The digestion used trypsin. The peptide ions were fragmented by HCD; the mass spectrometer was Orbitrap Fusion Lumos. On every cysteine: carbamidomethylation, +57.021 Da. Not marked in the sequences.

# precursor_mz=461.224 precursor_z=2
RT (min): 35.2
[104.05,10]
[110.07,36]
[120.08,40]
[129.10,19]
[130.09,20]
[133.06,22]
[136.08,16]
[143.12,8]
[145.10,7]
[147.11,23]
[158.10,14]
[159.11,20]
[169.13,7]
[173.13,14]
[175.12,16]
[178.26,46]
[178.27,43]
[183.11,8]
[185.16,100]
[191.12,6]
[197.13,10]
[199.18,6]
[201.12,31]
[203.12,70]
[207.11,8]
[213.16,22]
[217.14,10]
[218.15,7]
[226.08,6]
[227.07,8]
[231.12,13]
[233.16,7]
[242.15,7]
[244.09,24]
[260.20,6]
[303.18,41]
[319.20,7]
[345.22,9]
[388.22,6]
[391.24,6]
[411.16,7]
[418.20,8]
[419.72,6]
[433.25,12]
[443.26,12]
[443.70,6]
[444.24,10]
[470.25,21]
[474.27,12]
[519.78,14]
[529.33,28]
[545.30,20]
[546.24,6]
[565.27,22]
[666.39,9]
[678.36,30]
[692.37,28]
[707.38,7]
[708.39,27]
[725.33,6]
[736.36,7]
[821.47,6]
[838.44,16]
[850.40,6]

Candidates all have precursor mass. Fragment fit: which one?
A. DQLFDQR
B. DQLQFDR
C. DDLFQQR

A, peptide DQLFDQR.

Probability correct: 99%
Marked peaks:
* 303.18 = y2
* 120.08 = imm(F)
* 678.36 = y5
* 244.09 = b2
* 565.27 = y4
* 175.12 = y1
* 418.20 = y3
* 227.07 = b2-NH3
* 226.08 = b2-H2O
Another precursor seems to contribute: VIMVTGDHPITAK/3 at m/z 461.25, with y1 147.11, b2 213.16, y2 218.15, y3 319.20, y5 529.33, y6 666.39, y8 838.44